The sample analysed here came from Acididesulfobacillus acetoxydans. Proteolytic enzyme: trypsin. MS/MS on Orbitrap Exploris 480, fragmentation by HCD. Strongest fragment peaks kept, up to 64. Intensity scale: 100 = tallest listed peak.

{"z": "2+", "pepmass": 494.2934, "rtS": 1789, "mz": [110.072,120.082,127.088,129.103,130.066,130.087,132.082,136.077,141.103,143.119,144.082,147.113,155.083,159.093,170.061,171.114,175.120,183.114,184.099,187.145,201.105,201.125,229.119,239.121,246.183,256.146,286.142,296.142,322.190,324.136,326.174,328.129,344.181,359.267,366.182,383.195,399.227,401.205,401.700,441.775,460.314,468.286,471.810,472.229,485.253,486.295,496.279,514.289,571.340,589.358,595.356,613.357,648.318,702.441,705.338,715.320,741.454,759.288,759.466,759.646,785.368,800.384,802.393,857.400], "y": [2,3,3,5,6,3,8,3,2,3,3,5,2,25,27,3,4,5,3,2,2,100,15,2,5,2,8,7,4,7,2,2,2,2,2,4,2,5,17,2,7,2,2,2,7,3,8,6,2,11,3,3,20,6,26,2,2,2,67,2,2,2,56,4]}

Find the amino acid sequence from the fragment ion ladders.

For the precursor at m/z 494.2934 in charge state 2+, the neutral mass is 986.572 Da.

y series, read from the C-terminus, starting from water plus a proton (19.018):
y1 147.113: +128.095 = K
y2 246.183: +99.070 = V
y3 359.267: +113.084 = L/I
y4 460.314: +101.047 = T
y5 589.358: +129.044 = E
y6 702.441: +113.083 = L/I
y7 759.466: +57.025 = G
How far from the last y ion to MH+? 228.11 = possibly D + L/I, or E + V (order not shown)

b-ion series, N-terminus onward, starting at 1.007 (a proton):
b2 229.119: +228.112 = possibly D + L/I, or E + V, or M + P (order not shown)
b3 286.142: +57.023 = G
b4 399.227: +113.085 = L/I

These singly charged ions give only part of the sequence: <gap 228.112>GLETLVK. I and L are not distinguished.

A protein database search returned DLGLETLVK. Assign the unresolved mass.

DL accounts for the 228.112 gap (calc. 228.111).
Calculated mass 986.565 Da; observed 986.572 Da.

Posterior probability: 0.99
Annotated peaks: 147.113 [y1+], 246.183 [y2+], 359.267 [y3+], 460.314 [y4+], 589.358 [y5+], 702.441 [y6+], 759.466 [y7+], 229.119 [b2+], 286.142 [b3+], 399.227 [b4+], 129.103 [y1-H2O+], 130.087 [y1-NH3+], 741.454 [y7-H2O+], 201.125 [a2+], 143.119 [internal LG-CO], 171.114 [internal LG], 326.174 [internal LET-H2O], 344.181 [internal LET], 401.205 [internal GLET]
Probably co-isolated: WPGYYFR [z=2] - 175.120 [y1+], 322.190 [y2+], 485.253 [y3+], 648.318 [y4+], 705.338 [y5+], 802.393 [y6+]